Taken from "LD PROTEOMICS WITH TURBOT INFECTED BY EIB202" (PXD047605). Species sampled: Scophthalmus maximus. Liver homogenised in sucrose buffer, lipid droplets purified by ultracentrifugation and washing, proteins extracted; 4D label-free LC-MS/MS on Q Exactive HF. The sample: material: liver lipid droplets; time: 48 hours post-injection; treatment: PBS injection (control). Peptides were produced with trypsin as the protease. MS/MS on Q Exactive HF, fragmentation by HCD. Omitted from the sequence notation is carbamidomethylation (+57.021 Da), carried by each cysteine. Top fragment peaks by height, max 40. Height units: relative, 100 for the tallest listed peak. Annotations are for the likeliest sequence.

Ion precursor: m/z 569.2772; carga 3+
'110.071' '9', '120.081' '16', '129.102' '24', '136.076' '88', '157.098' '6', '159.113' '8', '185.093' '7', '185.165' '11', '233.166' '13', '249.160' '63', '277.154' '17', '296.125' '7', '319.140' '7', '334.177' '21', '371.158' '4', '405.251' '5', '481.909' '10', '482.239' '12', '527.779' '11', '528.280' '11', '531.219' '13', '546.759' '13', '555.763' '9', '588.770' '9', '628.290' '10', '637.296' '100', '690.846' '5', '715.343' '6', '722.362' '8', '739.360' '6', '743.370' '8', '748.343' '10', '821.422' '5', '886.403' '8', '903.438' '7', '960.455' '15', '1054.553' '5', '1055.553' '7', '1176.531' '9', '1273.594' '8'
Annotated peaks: 319.140 is y_2 +HY; 531.219 is y_4 +PD; 903.438 is y_7 +PFK; 960.455 is y_8 +G; 1176.531 is y_10 +SE; 588.770 is y_10^2; 1273.594 is y_11 +P; 637.296 is y_11^2; 715.343 is y_13^2 +GV; 277.154 is b_2 +YL; 334.177 is b_3 +G; 886.403 is y_7-NH3; 628.290 is y_11-H2O^2; 249.160 is a_2; 129.102 is internal-GV-CO; 157.098 is internal-GV; 185.093 is internal-PS; 371.158 is internal-PSEG; 722.362 is internal-PFKPDH; 110.071 is H immonium; 120.081 is F immonium; 136.076 is Y immonium
Leading candidate: YLGVPSEGPFKPDHY (confidence 99%)
Modifications: none
Precursor mass error: -2.9 ppm
Cleavages seen: 8 of 14
Observed mass: 1704.810 Da
Stretches of unproven order: Y1-L2, S6-E7, P9-K11, P12-D13, H14-Y15